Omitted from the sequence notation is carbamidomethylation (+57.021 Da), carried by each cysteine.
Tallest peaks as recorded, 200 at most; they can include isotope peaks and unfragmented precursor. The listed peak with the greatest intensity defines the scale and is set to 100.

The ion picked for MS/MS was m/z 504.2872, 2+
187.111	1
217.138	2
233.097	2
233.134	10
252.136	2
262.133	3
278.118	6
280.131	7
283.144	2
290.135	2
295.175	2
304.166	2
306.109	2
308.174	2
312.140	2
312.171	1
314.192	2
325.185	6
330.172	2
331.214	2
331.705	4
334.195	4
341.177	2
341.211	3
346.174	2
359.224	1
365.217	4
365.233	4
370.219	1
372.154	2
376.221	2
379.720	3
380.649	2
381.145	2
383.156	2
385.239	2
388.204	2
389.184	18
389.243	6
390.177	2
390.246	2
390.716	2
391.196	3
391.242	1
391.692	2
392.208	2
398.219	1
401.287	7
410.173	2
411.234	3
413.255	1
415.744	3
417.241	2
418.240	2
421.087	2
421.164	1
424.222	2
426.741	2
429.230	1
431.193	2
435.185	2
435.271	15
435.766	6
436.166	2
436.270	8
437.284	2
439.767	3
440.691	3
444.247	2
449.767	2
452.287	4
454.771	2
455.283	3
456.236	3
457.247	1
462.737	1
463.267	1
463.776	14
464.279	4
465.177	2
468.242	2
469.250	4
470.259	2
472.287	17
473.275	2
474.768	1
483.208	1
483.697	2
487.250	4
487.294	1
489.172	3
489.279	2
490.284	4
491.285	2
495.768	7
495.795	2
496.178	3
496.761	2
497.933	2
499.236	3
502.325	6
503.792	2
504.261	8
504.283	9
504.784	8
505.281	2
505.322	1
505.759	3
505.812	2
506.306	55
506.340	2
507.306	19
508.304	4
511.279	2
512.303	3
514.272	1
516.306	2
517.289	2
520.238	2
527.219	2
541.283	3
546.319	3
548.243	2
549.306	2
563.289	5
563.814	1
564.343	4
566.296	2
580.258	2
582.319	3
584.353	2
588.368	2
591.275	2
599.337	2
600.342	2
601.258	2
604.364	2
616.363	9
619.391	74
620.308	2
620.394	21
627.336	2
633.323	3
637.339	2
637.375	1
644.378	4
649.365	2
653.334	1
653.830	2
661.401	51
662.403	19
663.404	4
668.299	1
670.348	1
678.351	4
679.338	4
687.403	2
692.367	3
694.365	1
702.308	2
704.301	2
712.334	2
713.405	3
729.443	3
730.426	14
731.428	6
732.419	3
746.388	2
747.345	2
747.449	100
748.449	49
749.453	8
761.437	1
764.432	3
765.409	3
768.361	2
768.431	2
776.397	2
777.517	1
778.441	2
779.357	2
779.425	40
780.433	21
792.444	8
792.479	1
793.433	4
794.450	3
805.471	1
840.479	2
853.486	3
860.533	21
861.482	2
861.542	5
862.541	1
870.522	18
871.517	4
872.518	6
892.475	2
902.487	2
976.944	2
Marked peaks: [(435.271, "y3+"), (506.306, "y4+"), (619.391, "y5+"), (747.449, "y6+"), (860.533, "y7+"), (389.184, "b3+"), (418.240, "y3-NH3+"), (489.279, "y4-NH3+"), (730.426, "y6-NH3+"), (325.185, "b3-CH4SO+"), (372.154, "b3-NH3+"), (233.134, "a2+"), (472.287, "p-CH4SO++"), (507.306, "y4+ 13C"), (620.394, "y5+ 13C"), (731.428, "y6-NH3+ 13C"), (748.449, "y6+ 13C"), (749.453, "y6+ 13C2"), (861.542, "y7+ 13C"), (862.541, "y7+ 13C2")]
Candidate: M[Oxidation]LQIAFIR
Match confidence: 0.99
Mass error: -3.5 ppm
Backbone bonds with an ion: 5 of 7
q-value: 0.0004
Measured neutral mass: 1006.560 Da
Stretches of unproven order: F6-R8

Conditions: Sample organism: Flavobacterium sp. F52. Digested with trypsin. The mass spectrometer was Orbitrap Fusion.